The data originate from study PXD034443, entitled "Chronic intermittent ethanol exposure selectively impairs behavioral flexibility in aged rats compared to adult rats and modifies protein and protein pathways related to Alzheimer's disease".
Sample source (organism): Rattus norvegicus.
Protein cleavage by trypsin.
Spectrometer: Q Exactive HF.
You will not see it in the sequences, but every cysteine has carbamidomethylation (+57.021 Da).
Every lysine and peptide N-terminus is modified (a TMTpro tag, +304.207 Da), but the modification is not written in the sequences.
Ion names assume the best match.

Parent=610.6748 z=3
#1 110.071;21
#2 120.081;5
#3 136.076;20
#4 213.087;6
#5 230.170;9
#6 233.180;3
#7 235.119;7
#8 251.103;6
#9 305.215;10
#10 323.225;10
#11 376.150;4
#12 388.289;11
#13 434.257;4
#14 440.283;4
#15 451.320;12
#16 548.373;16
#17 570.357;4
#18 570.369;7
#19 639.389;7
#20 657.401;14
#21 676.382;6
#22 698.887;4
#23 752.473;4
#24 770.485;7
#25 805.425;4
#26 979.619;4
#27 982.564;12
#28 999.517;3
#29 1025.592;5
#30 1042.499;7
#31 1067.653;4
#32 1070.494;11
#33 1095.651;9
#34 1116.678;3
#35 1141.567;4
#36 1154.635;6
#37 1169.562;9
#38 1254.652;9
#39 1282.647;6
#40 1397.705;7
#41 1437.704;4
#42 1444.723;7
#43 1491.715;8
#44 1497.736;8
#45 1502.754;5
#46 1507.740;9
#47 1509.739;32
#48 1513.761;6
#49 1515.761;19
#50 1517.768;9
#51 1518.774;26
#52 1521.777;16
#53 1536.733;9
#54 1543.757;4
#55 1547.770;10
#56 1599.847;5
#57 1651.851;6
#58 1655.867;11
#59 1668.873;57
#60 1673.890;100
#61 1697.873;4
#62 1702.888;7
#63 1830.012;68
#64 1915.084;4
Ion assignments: tag ion 305.22, b1 434.26, y1 451.32, y2 548.37, b3 676.38, y9^2 698.89, b4 805.43, y6 1025.59, a6 1042.50, b6 1070.49, a7 1141.57, y7 1154.64, b7 1169.56, a8 1254.65, b8 1282.65, p 1830.01
Candidate: ELEENEVIPK + a sodium ion in place of a proton (+21.982 Da) (site open)
Est. probability: 0.40
Other contenders: anything else, 0.60
Neutral mass: 1829.003 Da